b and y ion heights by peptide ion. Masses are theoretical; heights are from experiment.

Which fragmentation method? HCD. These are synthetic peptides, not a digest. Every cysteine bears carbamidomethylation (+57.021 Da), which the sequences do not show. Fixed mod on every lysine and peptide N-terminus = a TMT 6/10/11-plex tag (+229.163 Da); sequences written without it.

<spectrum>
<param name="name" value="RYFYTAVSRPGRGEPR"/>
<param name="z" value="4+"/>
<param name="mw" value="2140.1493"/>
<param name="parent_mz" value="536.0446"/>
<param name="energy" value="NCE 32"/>
<mz_values>175.119 193.639 272.172 275.171 348.705 384.709 386.271 428.237 430.237 458.236 458.589 480.761 509.947 516.279 555.810 561.981 565.813 580.988 591.329 609.329 614.337 624.002 641.852 656.353 687.380 723.384 768.411</mz_values>
<intensity_values>11 2 100 1 1 5 1 1 2 3 7 2 4 5 2 5 3 4 4 11 3 91 3 5 2 1 2</intensity_values>
<assignment>"y1" "b1++" "y2" "b2++" "b3++" "y7++" "b1" "y12+++" "b4++" "y4" "b9+++" "b5++" "b11+++" "b6++" "y10++" "b12+++" "b7++" "b13+++" "y11++" "b8++" "y5" "b14+++" "y12++" "b15+++" "b9++" "y13++" "y7"</assignment>
</spectrum>

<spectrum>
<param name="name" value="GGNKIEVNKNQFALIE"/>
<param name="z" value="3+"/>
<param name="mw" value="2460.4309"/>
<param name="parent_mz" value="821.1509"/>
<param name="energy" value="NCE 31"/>
<mz_values>148.060 261.145 408.261 464.803 529.324 578.858 635.880 814.509 871.530 935.559 1009.094 1044.612 1101.154</mz_values>
<intensity_values>22 67 22 44 100 44 22 22 11 22 33 44 44</intensity_values>
<assignment>"y1" "y2" "b4++" "b5++" "b6++" "b7++" "b8++" "b9++" "b10++" "b11++" "b12++" "b13++" "b14++"</assignment>
</spectrum>

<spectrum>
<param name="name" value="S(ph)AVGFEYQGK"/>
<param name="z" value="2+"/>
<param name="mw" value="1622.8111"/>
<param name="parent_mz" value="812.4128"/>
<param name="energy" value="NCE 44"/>
<mz_values>376.276 397.169 433.297 468.206 561.356 567.274 624.296 724.419 771.364 853.462 900.407 1000.530 1057.552 1156.620</mz_values>
<intensity_values>48 49 100 4 34 9 5 25 1 10 1 6 9 2</intensity_values>
<assignment>"y1" "b1" "y2" "b2" "y3" "b3" "b4" "y4" "b5" "y5" "b6" "y6" "y7" "y8"</assignment>
</spectrum>

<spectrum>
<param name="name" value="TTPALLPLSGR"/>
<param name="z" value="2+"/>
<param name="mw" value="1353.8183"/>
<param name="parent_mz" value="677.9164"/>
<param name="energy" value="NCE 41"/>
<mz_values>175.119 232.140 319.172 331.218 432.266 529.318 600.355 642.393 713.440 755.477 826.524 923.576 1024.615 1036.660</mz_values>
<intensity_values>44 14 14 72 55 68 75 20 100 11 65 96 23 2</intensity_values>
<assignment>"y1" "y2" "y3" "b1" "b2" "b3" "b4" "y6" "b5" "y7" "b6" "b7" "y10" "b8"</assignment>
</spectrum>

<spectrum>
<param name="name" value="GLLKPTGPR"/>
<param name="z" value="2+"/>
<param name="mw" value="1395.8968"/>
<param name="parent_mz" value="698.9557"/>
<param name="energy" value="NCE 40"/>
<mz_values>175.119 272.172 287.192 329.193 400.276 435.812 513.360 527.294 555.863 563.373 611.900 870.618 884.552 997.636 1110.720</mz_values>
<intensity_values>89 16 73 32 88 85 62 100 13 27 12 76 42 45 11</intensity_values>
<assignment>"y1" "y2" "b1" "y3" "b2" "b4++" "b3" "y5" "y8++" "b7++" "b8++" "b4" "y6" "y7" "y8"</assignment>
</spectrum>

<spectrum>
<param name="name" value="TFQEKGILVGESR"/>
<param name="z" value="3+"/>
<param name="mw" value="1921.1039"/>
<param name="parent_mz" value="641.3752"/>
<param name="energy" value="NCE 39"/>
<mz_values>175.119 262.151 331.218 391.194 448.215 478.286 546.826 547.283 575.337 594.369 606.345 631.879 658.890 660.367 688.421 722.920 735.387 737.955 766.466 773.452 796.454 830.473 830.987 874.503</mz_values>
<intensity_values>31 100 20 2 11 10 9 6 26 10 9 32 3 10 23 3 8 8 7 2 6 9 10 11</intensity_values>
<assignment>"y1" "y2" "b1" "y3" "y4" "b2" "b5++" "y5" "b6++" "y9++" "b3" "b7++" "y10++" "y6" "b8++" "y11++" "b4" "b9++" "b10++" "y7" "y12++" "y8" "b11++" "b12++"</assignment>
</spectrum>

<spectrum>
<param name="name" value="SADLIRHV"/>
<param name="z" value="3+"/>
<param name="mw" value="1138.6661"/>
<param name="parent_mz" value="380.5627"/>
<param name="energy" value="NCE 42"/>
<mz_values>118.086 255.145 317.202 388.239 411.246 412.243 443.271 503.266 524.330 616.350 637.414 729.434 752.441</mz_values>
<intensity_values>6 20 35 29 16 3 3 100 15 15 3 5 2</intensity_values>
<assignment>"y1" "y2" "b1" "b2" "y3" "y7++" "b6++" "b3" "y4" "b4" "y5" "b5" "y6"</assignment>
</spectrum>

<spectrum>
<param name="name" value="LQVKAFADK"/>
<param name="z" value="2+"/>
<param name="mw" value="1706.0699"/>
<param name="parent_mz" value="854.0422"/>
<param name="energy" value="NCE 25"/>
<mz_values>343.254 376.276 471.313 491.303 562.340 570.381 618.889 666.408 682.919 780.445 927.639 998.676 1137.703 1145.745 1216.782 1331.809 1364.830</mz_values>
<intensity_values>10 100 8 10 6 8 4 27 8 8 12 9 11 6 9 74 5</intensity_values>
<assignment>"b1" "y1" "b2" "y2" "y3" "b3" "y7++" "b8++" "y8++" "y5" "b4" "b5" "y6" "b6" "b7" "b8" "y8"</assignment>
</spectrum>

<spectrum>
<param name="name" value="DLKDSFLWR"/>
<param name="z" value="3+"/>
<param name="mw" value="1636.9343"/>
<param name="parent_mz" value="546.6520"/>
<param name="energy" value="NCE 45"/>
<mz_values>175.119 345.197 361.198 408.273 458.281 465.787 474.282 509.303 582.837 590.837 621.351 639.379 647.379 708.383 823.410 930.566 1017.598 1164.667</mz_values>
<intensity_values>100 52 15 11 15 90 10 57 27 3 9 5 13 74 13 5 3 2</intensity_values>
<assignment>"y1" "b1" "y2" "b3++" "b2" "b4++" "y3" "b5++" "b6++" "y7++" "y4" "b7++" "y8++" "y5" "y6" "b4" "b5" "b6"</assignment>
</spectrum>

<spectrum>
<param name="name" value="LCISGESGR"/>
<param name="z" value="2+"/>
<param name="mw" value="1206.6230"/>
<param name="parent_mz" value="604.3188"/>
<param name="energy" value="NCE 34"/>
<mz_values>175.119 232.140 319.172 343.254 448.215 503.285 505.237 592.269 616.369 703.401 705.353 760.422 865.383 889.465 976.497 1033.519</mz_values>
<intensity_values>44 8 100 60 3 48 11 31 33 26 21 20 54 59 13 17</intensity_values>
<assignment>"y1" "y2" "y3" "b1" "y4" "b2" "y5" "y6" "b3" "b4" "y7" "b5" "y8" "b6" "b7" "b8"</assignment>
</spectrum>